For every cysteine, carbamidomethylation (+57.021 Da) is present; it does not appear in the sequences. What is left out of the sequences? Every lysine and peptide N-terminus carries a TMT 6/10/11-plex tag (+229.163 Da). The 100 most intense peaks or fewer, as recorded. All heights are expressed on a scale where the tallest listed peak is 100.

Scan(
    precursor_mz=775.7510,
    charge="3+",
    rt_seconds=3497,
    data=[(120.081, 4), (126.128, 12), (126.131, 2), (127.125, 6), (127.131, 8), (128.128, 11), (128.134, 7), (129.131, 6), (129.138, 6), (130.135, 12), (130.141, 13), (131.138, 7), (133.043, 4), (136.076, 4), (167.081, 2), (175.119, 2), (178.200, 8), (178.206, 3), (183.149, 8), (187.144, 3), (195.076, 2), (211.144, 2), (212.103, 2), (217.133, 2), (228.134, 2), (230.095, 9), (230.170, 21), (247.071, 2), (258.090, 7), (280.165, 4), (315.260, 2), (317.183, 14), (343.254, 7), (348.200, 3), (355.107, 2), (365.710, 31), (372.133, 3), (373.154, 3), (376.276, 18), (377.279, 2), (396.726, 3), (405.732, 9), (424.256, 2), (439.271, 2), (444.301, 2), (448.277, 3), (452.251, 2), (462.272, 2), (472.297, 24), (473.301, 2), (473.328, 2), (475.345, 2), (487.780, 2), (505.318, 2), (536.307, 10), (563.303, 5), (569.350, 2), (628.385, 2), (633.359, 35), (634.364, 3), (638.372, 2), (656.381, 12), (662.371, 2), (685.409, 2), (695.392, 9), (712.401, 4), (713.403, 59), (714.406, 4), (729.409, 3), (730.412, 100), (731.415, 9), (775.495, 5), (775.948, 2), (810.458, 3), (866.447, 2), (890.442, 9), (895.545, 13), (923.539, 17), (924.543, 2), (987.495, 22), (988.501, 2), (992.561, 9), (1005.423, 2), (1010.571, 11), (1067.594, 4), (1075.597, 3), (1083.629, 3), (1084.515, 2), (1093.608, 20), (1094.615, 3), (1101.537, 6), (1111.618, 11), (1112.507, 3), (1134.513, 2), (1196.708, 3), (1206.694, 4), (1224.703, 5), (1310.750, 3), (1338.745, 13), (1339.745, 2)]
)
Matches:
* LEPSGPISTINPCPPCK (99%)
Elemental formula: C96[13C]8H171N23[15N]2O30S2
Calculated monoisotopic mass: 2324.2274 Da
Bond coverage: 16 of 16
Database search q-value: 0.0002
Peak assignments: reporter ion 126.128; reporter ion 126.131; reporter ion 127.125; reporter ion 127.131; reporter ion 128.128; reporter ion 128.134; reporter ion 129.131; reporter ion 129.138; reporter ion 130.135; reporter ion 130.141; reporter ion 131.138; imm C(cam) 133.043; int. PI-CO 183.149; int. PI 211.144; int. NP 212.103; int. IN 228.134; int. PC-CO 230.095; intact tag 230.170; int. PC 258.090; a1 315.260; y3++ 317.183; b1 343.254; y4++ 365.710; int. NPC 372.133; y1 376.276; y1 M+1 377.279; a2 444.301; int. PSGPI 452.251; b2 472.297; b2 M+1 473.301; y2 536.307; b3 569.350; a4 628.385; y3 633.359; y3 M+1 634.364; b4-H2O 638.372; b4 656.381; a5 685.409; b5-H2O 695.392; y4-H2O 712.401; b5 713.403; b5 M+1 714.406; y4 730.412; y4 M+1 731.415; b6 810.458; y5 890.442; a7 895.545; b7 923.539; b7 M+1 924.543; y6 987.495; y6 M+1 988.501; b8-H2O 992.561; b8 1010.571; a9 1083.629; y7-NH3 1084.515; b9-H2O 1093.608; b9-H2O M+1 1094.615; y7 1101.537; b9 1111.618; a10 1196.708; b10-H2O 1206.694; b10 1224.703; a11 1310.750; b11 1338.745; b11 M+1 1339.745

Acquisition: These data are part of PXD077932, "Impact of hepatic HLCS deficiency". The biological material was derived from Mus musculus. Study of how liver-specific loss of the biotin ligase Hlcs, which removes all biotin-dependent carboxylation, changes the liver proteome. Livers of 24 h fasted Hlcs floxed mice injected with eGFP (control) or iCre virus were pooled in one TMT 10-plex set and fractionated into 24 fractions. Recorded for this sample: run type: fraction series; material: liver; genotype: Hlcs floxed; time: 24 h fasted; tmt mix: eGFP-injected control and iCre-injected Hlcs liver knockout; fraction: 7. The protein sample was treated with trypsin for digestion. The mass spectrometer used was Orbitrap Fusion Lumos, with HCD as the fragmentation method.